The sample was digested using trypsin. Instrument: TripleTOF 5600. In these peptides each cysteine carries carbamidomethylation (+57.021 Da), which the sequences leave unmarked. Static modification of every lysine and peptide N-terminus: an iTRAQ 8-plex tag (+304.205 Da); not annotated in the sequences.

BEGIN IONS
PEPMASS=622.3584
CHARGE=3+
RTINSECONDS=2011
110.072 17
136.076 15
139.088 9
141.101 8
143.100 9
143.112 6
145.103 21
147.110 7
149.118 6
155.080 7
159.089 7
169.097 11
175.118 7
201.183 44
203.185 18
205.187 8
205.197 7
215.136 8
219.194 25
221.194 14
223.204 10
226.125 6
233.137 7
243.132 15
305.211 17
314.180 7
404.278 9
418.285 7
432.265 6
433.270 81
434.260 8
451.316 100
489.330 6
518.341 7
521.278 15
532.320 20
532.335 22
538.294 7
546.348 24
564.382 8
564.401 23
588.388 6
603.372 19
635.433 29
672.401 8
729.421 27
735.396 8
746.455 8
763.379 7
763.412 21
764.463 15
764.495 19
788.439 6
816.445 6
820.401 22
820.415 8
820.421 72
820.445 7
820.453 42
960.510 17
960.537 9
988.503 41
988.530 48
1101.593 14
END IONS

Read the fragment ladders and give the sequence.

Precursor at m/z 622.3584 and 3+, hence neutral mass 1864.053 Da.

Series: y; read from: C-terminus; start: water plus a proton (19.018):
y1 451.316: +432.298 = K(+304.21)
y2 564.401: +113.085 = L/I
y3 635.433: +71.032 = A
y4 764.495: +129.062 = E
Last y ion to whole peptide (MH+): 1100.57 = an unassigned stretch

Beginning at a proton (1.007), read the b ions from the N-terminus:
b1 433.270: +432.263 = Q with the terminal +304.21
b2 546.348: +113.078 = L/I
b3 603.372: +57.024 = G
b4 763.412: +160.040 = C(+57.02)
b5 820.421: +57.009 = G
b7 988.530: +168.109 = a gap that may be A + P (this step gives no order)

From b 988.530, y 764.495 and the neutral mass: 113.04 = L/I

Combined: QLGCG[gap 168.109]LEALK. These steps give only the mass of each gap. I and L are not distinguished.

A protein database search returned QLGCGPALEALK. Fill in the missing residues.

The gap of 168.109 is PA, calculated 168.090.
The whole peptide comes to 1864.070 Da, against 1864.053 measured.

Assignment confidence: secure, 99%
Fragment assignments: 451.316 [y1+], 564.401 [y2+], 635.433 [y3+], 764.495 [y4+], 433.270 [b1+], 546.348 [b2+], 603.372 [b3+], 763.412 [b4+], 820.421 [b5+], 988.530 [b7+], 1101.593 [b8+], 141.101 [internal PA-CO], 155.080 [internal GP], 169.097 [internal PA], 243.132 [internal LE], 305.211 [cleaved tag]